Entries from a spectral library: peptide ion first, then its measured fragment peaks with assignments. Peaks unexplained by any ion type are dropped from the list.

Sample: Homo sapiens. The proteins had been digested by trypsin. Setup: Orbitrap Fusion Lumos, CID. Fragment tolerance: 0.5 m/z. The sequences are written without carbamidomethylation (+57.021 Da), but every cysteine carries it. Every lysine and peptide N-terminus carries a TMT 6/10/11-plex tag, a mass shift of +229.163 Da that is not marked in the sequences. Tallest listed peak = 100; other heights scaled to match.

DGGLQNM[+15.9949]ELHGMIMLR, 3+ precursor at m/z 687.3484
485.90,9.8 [y(8)^2];572.36,10.2 [b(4)]
663.41,30.5 [y(5)];670.83,100.0 [b(10)^2]
699.36,7.9 [b(11)^2];700.40,9.7 [b(5)]
720.49,37.8 [y(6)];764.86,6.8 [b(12)^2]
814.49,8.3 [b(6)];857.49,27.3 [y(7)]
858.35,6.7 [y(7) 13C];970.59,7.7 [y(8)]
1203.65,9.0 [b(9)]
Probability correct: 0.99

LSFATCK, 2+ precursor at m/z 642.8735
315.24,18.1 [a(1)];343.28,37.0 [b(1)]
376.27,15.7 [y(1)];402.35,4.9 [a(2)]
412.31,2.3 [b(2)-H2O];430.31,28.0 [b(2)]
536.33,21.1 [y(2)];549.37,11.0 [a(3)]
559.38,8.1 [b(3)-H2O];577.38,32.2 [b(3)]
578.33,1.4 [b(3) 13C];633.95,36.2 [precursor-H2O^2]
637.39,20.9 [y(3)];648.44,10.3 [b(4)]
708.39,39.6 [y(4)];709.33,1.2 [y(4) 13C]
731.48,1.7 [b(5)-H2O];749.47,15.3 [b(5)]
855.49,38.4 [y(5)];881.58,3.3 [a(6)]
891.50,2.3 [b(6)-H2O];909.48,7.8 [b(6)]
924.52,4.3 [y(6)-H2O];942.52,100.0 [y(6)]
943.56,5.2 [y(6) 13C]
Probability correct: 0.99

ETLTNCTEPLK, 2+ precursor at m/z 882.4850
331.20,5.4 [a(1)];359.28,12.9 [b(1)]
376.27,27.0 [y(1)];432.30,3.8 [a(2)]
460.22,14.8 [b(2)];545.39,5.0 [a(3)]
555.37,3.1 [b(3)-H2O];573.39,19.8 [b(3)]
586.45,100.0 [y(3)];587.39,4.5 [y(3) 13C]
656.44,3.9 [b(4)-H2O];674.42,16.7 [b(4)]
697.55,6.9 [y(4)-H2O];715.54,10.8 [y(4)]
770.47,3.9 [b(5)-H2O];788.46,13.9 [b(5)]
816.57,18.7 [y(5)];873.81,42.3 [precursor-H2O^2]
920.55,5.2 [a(6)];948.53,12.6 [b(6)]
958.56,3.2 [y(6)-H2O];976.63,15.0 [y(6)]
1049.61,14.3 [b(7)];1073.64,3.3 [y(7)-NH3]
1090.64,24.2 [y(7)];1150.63,7.8 [a(8)]
1160.61,9.6 [b(8)-H2O];1174.63,3.1 [y(8)-NH3]
1178.62,88.0 [b(8)];1179.63,6.8 [b(8) 13C]
1191.68,37.5 [y(8)];1275.67,3.2 [b(9)]
1304.79,13.9 [y(9)];1360.81,3.5 [a(10)]
1388.74,24.1 [b(10)];1405.84,20.3 [y(10)]
1406.71,4.7 [y(10) 13C]
Probability correct: 0.99

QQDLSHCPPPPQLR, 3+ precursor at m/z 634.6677
354.22,3.9 [y(6)^2];403.00,26.9 [y(7)^2]
460.95,8.7 [b(6)-H2O^2];469.92,16.6 [b(6)^2]
513.32,2.5 [y(4)];550.00,100.0 [b(7)^2]
551.42,5.8 [y(9)^2];594.90,2.0 [y(10)^2]
601.37,10.9 [b(3)];610.39,6.2 [y(5)]
707.46,9.4 [y(6)];714.43,3.5 [b(4)]
715.46,2.0 [b(4) 13C];801.47,6.7 [b(5)]
804.48,58.3 [y(7)];938.52,6.6 [b(6)]
964.49,5.6 [y(8)];1098.48,6.2 [b(7)]
Probability correct: 0.99